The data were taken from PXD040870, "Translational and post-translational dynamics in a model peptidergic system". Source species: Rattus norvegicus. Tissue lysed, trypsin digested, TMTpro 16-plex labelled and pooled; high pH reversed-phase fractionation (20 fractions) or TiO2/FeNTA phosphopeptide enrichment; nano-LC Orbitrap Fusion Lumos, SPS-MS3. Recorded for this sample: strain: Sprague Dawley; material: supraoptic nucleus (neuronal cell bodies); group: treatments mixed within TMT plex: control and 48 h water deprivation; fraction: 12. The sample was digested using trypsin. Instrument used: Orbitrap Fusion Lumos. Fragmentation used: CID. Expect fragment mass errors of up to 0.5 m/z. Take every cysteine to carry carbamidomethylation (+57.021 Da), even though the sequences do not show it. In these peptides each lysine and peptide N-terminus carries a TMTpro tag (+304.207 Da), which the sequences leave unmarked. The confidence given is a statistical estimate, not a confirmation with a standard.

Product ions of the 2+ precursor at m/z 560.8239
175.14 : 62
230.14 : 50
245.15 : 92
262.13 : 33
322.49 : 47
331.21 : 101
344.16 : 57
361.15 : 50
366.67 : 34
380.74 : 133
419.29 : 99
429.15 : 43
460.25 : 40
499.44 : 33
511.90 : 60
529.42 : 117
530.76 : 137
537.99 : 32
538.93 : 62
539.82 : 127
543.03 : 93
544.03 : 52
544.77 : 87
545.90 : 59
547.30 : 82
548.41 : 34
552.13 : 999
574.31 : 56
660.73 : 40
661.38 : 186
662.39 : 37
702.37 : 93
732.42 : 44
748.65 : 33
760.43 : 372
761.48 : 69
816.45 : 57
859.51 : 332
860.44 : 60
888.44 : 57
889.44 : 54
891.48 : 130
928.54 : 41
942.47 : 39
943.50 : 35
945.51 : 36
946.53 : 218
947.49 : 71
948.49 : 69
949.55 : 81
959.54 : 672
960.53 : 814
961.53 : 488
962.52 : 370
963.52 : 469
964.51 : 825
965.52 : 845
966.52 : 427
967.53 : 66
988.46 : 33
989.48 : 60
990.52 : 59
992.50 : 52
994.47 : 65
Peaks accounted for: 175.14 [y(1) +R], 262.13 [y(2) +S], 361.15 [y(3) +V], 460.25 [y(4) +V], 574.31 [y(5) +N], 702.37 [y(6) +Q], 419.29 [b(1) +N], 547.30 [b(2) +Q], 661.38 [b(3) +N], 760.43 [b(4) +V], 859.51 [b(5) +V], 946.53 [b(6) +S], 245.15 [y(2)-NH3], 344.16 [y(3)-NH3], 529.42 [b(2)-H2O], 928.54 [b(6)-H2O], 732.42 [a(4)], 552.13 [precursor-H2O²⁺], 548.41 [b(2) 13C], 662.39 [b(3) 13C], 761.48 [b(4) 13C], 860.44 [b(5) 13C], 947.49 [b(6) 13C]
Peptide: NQNVVSR (prob. 99%)
Modifications: only the fixed ones | Molecular formula: C40[13C]7H82N14[15N]2O15 | Mass error: +1.0 ppm | Bond coverage: 6 of 6 | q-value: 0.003 | Source protein: Coagulation factor XII (F12, D3ZTE0) | Precursor neutral mass: 1119.633 Da